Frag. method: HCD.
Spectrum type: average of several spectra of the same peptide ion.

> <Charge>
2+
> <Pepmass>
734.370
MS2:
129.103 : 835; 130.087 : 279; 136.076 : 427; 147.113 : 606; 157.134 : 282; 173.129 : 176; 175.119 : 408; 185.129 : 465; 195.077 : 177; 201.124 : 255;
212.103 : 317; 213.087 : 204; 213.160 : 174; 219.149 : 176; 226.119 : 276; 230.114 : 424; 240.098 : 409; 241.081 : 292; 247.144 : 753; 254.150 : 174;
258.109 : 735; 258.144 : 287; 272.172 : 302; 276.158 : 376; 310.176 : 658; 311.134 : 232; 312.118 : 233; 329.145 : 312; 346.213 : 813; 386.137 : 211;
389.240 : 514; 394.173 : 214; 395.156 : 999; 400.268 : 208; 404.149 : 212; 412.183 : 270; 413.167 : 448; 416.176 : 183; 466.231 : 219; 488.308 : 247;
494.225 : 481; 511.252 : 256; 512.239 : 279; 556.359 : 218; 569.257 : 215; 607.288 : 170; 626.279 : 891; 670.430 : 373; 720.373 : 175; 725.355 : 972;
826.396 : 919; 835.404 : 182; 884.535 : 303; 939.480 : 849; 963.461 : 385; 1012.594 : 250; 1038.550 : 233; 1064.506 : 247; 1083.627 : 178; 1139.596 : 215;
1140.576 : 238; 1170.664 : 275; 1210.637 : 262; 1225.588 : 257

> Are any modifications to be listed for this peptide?
No, nothing to report.

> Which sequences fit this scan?
QEATVITVGGSDYK (0.99)

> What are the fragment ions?
129.10,y1-H2O
130.09,y1-NH3
136.08,imm Y
147.11,y1
173.13,TV-CO internal
201.12,TV internal
213.16,VI internal
230.11,a2
240.10,b2-H2O
241.08,b2-NH3
258.11,b2
258.14,TVG internal
310.18,y2
311.13,b3-H2O
312.12,b3-NH3
329.15,b3
412.18,b4-H2O
413.17,b4-NH3
494.23,y4-H2O
511.25,b5-H2O
512.24,y4
569.26,y5
626.28,y6
826.40,y8
939.48,y9
1038.55,y10
1139.60,y11
1210.64,y12

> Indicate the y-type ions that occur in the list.
y1, y2, y4, y5, y6, y8, y9, y10, y11 and y12.

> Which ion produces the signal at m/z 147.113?
m/z 147.113 represents y1, namely the last residue (K), charge 1+.

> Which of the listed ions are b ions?
b2 and b3.